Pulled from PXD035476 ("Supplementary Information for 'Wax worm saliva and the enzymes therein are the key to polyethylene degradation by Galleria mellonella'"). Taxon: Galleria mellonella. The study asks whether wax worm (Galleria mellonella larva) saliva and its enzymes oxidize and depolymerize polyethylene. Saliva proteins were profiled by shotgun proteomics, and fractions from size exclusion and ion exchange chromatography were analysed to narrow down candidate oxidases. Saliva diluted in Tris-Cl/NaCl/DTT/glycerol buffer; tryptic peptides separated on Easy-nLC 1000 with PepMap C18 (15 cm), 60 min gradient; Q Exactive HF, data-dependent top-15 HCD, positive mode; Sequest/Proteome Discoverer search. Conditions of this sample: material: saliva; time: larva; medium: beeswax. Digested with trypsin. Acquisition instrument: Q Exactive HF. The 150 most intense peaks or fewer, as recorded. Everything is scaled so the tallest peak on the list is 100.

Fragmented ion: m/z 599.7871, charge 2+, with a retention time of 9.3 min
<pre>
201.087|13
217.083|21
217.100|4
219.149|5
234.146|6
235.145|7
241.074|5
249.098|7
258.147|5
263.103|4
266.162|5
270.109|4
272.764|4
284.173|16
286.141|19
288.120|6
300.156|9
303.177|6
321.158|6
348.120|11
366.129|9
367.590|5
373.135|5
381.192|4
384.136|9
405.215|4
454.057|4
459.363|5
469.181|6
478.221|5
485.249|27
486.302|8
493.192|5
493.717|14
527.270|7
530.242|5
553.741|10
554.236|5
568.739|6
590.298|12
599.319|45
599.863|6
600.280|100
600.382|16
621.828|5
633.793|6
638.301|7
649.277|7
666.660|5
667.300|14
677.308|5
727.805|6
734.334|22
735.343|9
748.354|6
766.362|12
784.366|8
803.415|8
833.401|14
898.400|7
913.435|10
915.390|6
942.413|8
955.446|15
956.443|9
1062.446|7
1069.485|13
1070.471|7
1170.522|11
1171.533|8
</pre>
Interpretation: GEVFVHMDHK
Estimated probability: 0.99
Modified residues: none
Molecular formula: C53H79N15O15S
Monoisotopic mass: 1197.5601 Da
Precursor mass error: -0.4 ppm
Explained intensity: 15%
Cleavages seen: 5 of 9
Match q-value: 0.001
Protein's organism: Galleria mellonella
Precursor neutral mass: 1197.560 Da
Order not shown by the fragments: G1-V3, M7-D8, H9-K10
Annotated peaks: a3 (258.147); y2-H2O (266.162); y2 (284.173); b3 (286.141); y3-H2O (381.192); int HMD (384.136); y4 (530.242); y5 (667.300); y6-H2O (748.354); y6 (766.362); y7 (913.435)